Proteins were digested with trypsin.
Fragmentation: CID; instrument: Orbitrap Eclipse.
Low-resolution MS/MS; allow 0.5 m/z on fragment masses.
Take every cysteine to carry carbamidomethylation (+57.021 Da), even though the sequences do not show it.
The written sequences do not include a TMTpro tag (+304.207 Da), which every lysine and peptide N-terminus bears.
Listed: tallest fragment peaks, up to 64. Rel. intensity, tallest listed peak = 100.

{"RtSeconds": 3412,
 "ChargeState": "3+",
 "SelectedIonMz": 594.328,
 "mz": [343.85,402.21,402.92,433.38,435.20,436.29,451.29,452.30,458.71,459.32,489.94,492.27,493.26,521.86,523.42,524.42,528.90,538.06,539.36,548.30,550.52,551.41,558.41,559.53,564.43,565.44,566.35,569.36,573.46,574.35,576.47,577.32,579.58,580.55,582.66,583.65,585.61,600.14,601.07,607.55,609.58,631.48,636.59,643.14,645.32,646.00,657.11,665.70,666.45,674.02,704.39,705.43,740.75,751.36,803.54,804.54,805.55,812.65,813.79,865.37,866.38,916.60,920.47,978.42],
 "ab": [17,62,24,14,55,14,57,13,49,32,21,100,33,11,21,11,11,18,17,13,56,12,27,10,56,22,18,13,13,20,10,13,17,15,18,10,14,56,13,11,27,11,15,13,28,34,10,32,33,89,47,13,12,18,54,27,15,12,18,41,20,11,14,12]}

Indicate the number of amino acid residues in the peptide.
Its length is 13 residues.

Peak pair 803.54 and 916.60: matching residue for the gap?
Taking the difference yields 113.06, in agreement with leucine or isoleucine (L/I), residue mass 113.08.

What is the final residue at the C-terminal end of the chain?
R, that is, arginine.

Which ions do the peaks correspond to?
y3 435.20
y4 492.27
y6 751.36
y7 865.37
y8 978.42
y8^2 489.94
y9^2 539.36
b4 704.39
b5 803.54
b6 916.60
b6^2 458.71
b9^2 645.32
b10^2 674.02
a3 577.32
y7^2 or b1 433.38
y3 M+1 436.29
y4 M+1 493.26
b4 M+1 705.43
b5 M+1 804.54
y7 M+1 866.38

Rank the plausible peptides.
{"QATVVLNCVGPYR": "secure"}